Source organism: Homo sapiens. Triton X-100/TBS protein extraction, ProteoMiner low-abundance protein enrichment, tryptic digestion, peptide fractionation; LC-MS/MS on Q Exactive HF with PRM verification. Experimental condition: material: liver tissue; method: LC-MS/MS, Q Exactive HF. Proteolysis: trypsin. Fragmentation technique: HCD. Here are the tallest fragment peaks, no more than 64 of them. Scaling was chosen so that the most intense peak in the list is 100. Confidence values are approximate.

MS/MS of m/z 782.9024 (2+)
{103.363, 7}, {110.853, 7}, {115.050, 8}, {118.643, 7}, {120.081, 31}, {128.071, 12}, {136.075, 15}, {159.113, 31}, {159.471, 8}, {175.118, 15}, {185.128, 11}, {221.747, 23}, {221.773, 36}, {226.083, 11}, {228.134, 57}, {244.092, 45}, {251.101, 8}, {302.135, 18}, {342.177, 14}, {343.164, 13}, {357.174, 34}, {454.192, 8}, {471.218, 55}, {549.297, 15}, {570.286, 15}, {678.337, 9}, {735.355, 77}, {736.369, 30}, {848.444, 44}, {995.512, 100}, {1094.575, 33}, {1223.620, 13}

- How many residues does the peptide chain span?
  Its length is 14 residues.

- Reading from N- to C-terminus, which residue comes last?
  Arginine (R).

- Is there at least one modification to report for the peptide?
  Yes, it bears carbamylation on the N-terminus.

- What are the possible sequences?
  #1 [Carbamyl]-ALNEVFIGESLSSR [99%]

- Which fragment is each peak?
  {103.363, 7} ?, {110.853, 7} ?, {115.050, 8} b1, {118.643, 7} ?, {120.081, 31} imm(F), {128.071, 12} ?, {136.075, 15} ?, {159.113, 31} ?, {159.471, 8} ?, {175.118, 15} y1, {185.128, 11} ?, {221.747, 23} ?, {221.773, 36} ?, {226.083, 11} int(NE-H2O), {228.134, 57} b2, {244.092, 45} int(NE), {251.101, 8} ?, {302.135, 18} ?, {342.177, 14} b3, {343.164, 13} ?, {357.174, 34} int(LNE), {454.192, 8} b4-NH3, {471.218, 55} b4, {549.297, 15} y5, {570.286, 15} b5, {678.337, 9} y6, {735.355, 77} y7, {736.369, 30} ?, {848.444, 44} y8, {995.512, 100} y9, {1094.575, 33} y10, {1223.620, 13} y11